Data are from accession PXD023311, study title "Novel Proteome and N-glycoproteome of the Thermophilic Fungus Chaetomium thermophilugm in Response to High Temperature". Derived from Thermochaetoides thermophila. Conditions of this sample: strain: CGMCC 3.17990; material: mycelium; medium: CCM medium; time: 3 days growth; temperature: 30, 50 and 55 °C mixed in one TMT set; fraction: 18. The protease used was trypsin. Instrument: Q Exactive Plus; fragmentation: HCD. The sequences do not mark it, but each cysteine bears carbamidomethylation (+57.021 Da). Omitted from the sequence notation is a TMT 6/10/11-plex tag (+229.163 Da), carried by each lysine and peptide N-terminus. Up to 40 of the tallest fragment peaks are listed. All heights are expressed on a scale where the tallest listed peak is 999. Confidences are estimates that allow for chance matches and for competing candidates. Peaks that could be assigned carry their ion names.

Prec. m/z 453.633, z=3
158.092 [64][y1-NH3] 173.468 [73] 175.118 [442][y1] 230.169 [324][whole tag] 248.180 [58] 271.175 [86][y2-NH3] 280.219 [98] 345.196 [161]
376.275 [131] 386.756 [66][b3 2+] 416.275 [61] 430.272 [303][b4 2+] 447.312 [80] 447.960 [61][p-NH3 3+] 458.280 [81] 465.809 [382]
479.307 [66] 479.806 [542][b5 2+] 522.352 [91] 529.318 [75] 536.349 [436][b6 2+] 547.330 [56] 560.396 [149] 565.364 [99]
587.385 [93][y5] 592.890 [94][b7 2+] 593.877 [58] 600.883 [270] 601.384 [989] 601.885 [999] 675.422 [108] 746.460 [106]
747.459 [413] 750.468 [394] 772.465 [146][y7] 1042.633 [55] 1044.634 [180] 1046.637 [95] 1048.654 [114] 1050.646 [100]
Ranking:
1) KGQSVILR - firm
Intensity explained: 32%; Cleavages seen: 6 of 7; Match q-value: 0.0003; Species: Chaetomium thermophilum; Residues whose order the peaks leave open: G2-Q3